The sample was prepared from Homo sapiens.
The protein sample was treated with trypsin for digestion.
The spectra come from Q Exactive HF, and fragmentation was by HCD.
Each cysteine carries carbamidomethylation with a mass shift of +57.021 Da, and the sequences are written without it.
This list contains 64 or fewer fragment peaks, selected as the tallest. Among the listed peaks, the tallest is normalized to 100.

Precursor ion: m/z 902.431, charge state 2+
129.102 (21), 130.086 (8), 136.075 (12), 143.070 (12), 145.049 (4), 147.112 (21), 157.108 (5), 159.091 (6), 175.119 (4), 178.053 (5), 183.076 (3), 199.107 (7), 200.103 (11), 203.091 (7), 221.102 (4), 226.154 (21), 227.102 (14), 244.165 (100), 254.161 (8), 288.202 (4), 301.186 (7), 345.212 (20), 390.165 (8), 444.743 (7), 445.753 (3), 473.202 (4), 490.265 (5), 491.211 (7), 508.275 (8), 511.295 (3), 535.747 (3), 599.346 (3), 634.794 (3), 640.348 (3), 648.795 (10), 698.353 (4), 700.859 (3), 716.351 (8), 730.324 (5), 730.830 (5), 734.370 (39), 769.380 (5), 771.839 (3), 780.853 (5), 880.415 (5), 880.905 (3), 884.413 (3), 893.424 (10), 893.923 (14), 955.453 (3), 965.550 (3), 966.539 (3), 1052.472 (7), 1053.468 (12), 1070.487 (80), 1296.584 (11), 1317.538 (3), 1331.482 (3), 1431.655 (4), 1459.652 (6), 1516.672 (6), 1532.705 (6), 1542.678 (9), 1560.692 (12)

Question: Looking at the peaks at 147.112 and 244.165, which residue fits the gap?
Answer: Peak-to-peak difference 97.053; matches proline (P), residue mass 97.053.

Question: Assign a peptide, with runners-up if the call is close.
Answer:
1. RPKEEEWDPEYTPK, probability 0.99

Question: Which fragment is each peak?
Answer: 129.102 -> y1-H2O, 130.086 -> y1-NH3, 136.075 -> Y immonium, 147.112 -> y1, 159.091 -> W immonium, 199.107 -> int TP, 226.154 -> y2-H2O, 227.102 -> int PE, 244.165 -> y2, 254.161 -> b2, 345.212 -> y3, 390.165 -> int PEY, 490.265 -> y4-H2O, 491.211 -> int PEYT, 508.275 -> y4, 511.295 -> b4, 535.747 -> b8 2+, 648.795 -> b10 2+, 730.324 -> b11 2+, 730.830 -> b11 2+ iso1, 734.370 -> y6, 769.380 -> b6, 771.839 -> b12-H2O 2+, 780.853 -> b12 2+, 893.424 -> prec-H2O 2+, 893.923 -> prec-NH3 2+, 955.453 -> b7, 1052.472 -> b8-H2O, 1053.468 -> b8-NH3, 1070.487 -> b8, 1296.584 -> b10, 1431.655 -> a11, 1459.652 -> b11, 1532.705 -> a12, 1542.678 -> b12-H2O, 1560.692 -> b12